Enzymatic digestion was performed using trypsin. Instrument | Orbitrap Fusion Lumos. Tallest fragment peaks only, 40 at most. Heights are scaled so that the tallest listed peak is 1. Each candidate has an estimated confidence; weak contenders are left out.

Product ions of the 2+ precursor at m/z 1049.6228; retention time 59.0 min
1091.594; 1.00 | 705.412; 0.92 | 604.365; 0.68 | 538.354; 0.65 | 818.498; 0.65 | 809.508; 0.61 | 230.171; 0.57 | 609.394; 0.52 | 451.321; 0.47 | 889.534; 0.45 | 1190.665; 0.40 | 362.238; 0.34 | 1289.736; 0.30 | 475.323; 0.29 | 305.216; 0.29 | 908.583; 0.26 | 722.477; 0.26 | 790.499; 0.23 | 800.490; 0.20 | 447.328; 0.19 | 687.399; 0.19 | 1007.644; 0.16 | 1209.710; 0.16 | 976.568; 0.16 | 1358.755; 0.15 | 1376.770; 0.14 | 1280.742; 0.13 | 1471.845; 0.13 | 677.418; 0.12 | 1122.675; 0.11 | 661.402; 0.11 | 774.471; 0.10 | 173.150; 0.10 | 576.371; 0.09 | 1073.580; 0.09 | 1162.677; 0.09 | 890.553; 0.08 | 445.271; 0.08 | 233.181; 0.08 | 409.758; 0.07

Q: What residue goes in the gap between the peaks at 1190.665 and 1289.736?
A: The gap amounts to 99.071; the matching residue is valine (V) at residue mass 99.068.

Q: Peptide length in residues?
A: The peptide is 15 residues long.

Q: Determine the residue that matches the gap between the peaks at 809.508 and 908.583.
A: With a residue mass of 99.068, valine (V) matches the gap of 99.075.

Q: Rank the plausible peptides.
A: [TMTpro]-GLETIASDVVSLASK[TMTpro] - very high

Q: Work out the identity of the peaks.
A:
y1+ +K[TMTpro] 451.321
y2+ +S 538.354
y3+ +A 609.394
y4+ +L 722.477
y5+ +S 809.508
y6+ +V 908.583
y7+ +V 1007.644
y8+ +D 1122.675
y9+ +S 1209.710
y10+ +A 1280.742
b1+ +[TMTpro]-G 362.238
b2+ +L 475.323
b3+ +E 604.365
b4+ +T 705.412
b5+ +I 818.498
b6+ +A 889.534
b7+ +S 976.568
b8+ +D 1091.594
b9+ +V 1190.665
b10+ +V 1289.736
b11+ +S 1376.770
b4-H2O+ 687.399
b5-H2O+ 800.490
b8-H2O+ 1073.580
b11-H2O+ 1358.755
b12-H2O+ 1471.845
a2+ 447.328
a3+ 576.371
a4+ 677.418
a5+ 790.499
tag ion 305.216

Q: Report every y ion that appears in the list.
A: y1, y2, y3, y4, y5, y6, y7, y8, y9 and y10.